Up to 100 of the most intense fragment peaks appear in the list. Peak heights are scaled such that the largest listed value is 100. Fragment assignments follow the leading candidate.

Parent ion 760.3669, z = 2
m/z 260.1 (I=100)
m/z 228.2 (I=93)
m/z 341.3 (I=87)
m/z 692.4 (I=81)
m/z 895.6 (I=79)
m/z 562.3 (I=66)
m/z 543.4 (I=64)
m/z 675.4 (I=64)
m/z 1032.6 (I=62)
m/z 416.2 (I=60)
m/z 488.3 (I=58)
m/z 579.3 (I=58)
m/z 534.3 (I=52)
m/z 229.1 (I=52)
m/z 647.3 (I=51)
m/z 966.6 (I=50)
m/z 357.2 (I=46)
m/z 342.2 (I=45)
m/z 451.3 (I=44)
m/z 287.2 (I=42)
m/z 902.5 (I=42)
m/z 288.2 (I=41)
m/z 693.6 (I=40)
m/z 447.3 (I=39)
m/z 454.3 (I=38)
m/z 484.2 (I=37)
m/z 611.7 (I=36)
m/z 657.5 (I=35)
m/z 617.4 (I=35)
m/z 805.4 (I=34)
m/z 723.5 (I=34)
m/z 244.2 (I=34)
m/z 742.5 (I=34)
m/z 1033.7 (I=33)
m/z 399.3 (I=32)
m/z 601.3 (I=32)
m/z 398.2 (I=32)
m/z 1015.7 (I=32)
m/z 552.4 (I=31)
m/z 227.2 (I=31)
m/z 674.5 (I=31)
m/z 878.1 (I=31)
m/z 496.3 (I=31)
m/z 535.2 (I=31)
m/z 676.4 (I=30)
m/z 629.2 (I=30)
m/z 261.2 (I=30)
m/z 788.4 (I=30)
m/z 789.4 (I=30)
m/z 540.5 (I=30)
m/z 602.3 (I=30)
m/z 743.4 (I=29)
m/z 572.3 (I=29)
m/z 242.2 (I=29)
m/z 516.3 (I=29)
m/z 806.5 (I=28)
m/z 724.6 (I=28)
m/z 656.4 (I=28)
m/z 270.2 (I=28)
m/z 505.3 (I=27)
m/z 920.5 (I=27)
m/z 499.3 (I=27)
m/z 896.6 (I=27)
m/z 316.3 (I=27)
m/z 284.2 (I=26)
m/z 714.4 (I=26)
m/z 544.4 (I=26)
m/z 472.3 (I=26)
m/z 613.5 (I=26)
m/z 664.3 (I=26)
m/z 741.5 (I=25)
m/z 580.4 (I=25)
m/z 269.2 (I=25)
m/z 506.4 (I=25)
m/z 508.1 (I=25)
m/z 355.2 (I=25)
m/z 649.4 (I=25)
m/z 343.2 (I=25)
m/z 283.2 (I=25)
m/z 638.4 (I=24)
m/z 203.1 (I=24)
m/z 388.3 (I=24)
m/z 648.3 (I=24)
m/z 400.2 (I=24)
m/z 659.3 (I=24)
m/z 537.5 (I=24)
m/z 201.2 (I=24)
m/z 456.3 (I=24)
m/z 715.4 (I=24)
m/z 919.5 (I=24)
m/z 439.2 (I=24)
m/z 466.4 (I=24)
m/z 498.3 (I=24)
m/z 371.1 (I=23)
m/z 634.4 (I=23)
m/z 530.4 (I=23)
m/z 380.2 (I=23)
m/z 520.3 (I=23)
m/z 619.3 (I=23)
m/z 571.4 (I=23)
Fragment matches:
- 260.1: y3+ +SPG
- 488.3: y5+ +ID
- 601.3: y6+ +L
- 287.2: b3+ +DGN
- 416.2: b4+ +E
- 579.3: b5+ +Y
- 692.4: b6+ +L
- 805.4: b7+ +I
- 919.5: b8+ +N
- 1032.6: b9+ +L
- 242.2: y3-H2O+
- 269.2: b3-H2O+
- 270.2: b3-NH3+
- 398.2: b4-H2O+
- 675.4: b6-NH3+
- 788.4: b7-NH3+
- 388.3: a4+
- 580.4: b5+ M+1
- 676.4: b6-NH3+ M+1
- 1033.7: b9+ M+1
ID: DGNEYLINLIDSPG
Certainty: 0.99
Runners-up: none
PTMs: none
Calculated monoisotopic mass: 1518.7202 Da
Precursor error: -0.6 ppm
Explained intensity: 25%
Backbone bonds with an ion: 8 of 13
Neutral mass: 1518.719 Da
Peptide ends: one end was not made by the enzyme
Residues the ladder does not order: D1-N3, I10-D11, S12-G14

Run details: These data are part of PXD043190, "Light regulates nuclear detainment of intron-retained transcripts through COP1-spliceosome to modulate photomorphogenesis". This sample is of Arabidopsis thaliana origin. The sample: genotype: DCS4 overexpression (Flag tag); treatment: immunoprecipitation bait DCS4 (Flag tag). Cleavage enzyme: trypsin. Acquisition details: instrument Orbitrap Fusion, fragmentation HCD. MS2 resolution: low (0.5 m/z tolerance).